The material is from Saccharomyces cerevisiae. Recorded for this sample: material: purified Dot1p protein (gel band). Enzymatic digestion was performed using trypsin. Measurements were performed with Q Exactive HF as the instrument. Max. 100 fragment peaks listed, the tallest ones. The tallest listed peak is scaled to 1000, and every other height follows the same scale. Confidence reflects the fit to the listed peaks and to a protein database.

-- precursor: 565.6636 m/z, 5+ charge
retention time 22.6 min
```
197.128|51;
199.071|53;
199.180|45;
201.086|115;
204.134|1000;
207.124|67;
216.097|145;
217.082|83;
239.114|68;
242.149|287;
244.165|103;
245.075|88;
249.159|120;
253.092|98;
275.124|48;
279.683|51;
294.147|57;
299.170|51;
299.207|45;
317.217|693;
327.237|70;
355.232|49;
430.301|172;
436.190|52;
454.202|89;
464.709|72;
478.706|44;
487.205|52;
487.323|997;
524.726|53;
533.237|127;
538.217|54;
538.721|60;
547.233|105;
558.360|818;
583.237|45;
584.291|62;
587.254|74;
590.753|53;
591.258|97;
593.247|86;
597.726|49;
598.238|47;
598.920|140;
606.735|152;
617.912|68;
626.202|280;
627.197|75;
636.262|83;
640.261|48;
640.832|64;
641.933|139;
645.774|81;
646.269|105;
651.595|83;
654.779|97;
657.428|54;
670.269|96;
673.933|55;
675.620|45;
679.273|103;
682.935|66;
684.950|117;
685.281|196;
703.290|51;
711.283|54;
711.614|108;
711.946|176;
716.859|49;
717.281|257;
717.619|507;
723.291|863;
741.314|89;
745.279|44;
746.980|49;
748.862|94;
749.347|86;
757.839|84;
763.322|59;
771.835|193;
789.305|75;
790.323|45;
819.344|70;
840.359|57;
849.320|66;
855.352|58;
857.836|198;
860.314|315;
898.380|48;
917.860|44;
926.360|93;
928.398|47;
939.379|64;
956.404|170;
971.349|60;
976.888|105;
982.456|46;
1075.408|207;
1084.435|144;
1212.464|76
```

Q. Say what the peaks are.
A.
204.134	y_2 +GK
317.217	y_3 +I
430.301	y_4 +L
487.323	y_5 +G
244.165	y_5^2
558.360	y_6 +A
279.683	y_6^2
657.428	y_7 +V
216.097	b_2 +NT
454.202	b_4 +TH
591.258	b_5 +H
819.344	b_7 +NN
956.404	b_8 +H
478.706	b_8^2
547.233	b_9^2 +H
590.753	b_10^2 +S
654.779	b_11^2 +Q
771.835	b_13^2 +PH
840.359	b_14^2 +H
598.920	b_15^3 +D
641.933	b_16^3 +E
684.950	b_17^3 +E
1084.435	b_18^2 +D
723.291	b_18^3
299.207	y_3-H2O
199.071	b_2-NH3
436.190	b_4-H2O
939.379	b_8-NH3
538.721	b_9-NH3^2
645.774	b_11-H2O^2
646.269	b_11-NH3^2
763.322	b_13-NH3^2
217.082	int(DE-CO)
239.114	int(TH)
242.149	int(AGL)
245.075	int(DE)
253.092	int(HD)
275.124	int(HH)
355.232	int(AGLI)
487.205	int(PHHD)
685.281	b_17^3 13C

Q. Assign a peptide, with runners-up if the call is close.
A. NTTHHNNHHSQPHHDEEDVAGLIGK (confidence 99%)

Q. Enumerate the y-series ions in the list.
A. y2, y3, y4, y5, y6 and y7.

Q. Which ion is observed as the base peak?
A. Ion: y_2. m/z: 204.134. Corresponds to the last 2 residues (GK), charge 1+.

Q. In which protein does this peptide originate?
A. ARS-binding factor 1 (ABF1, P14164), residues 688 to 712.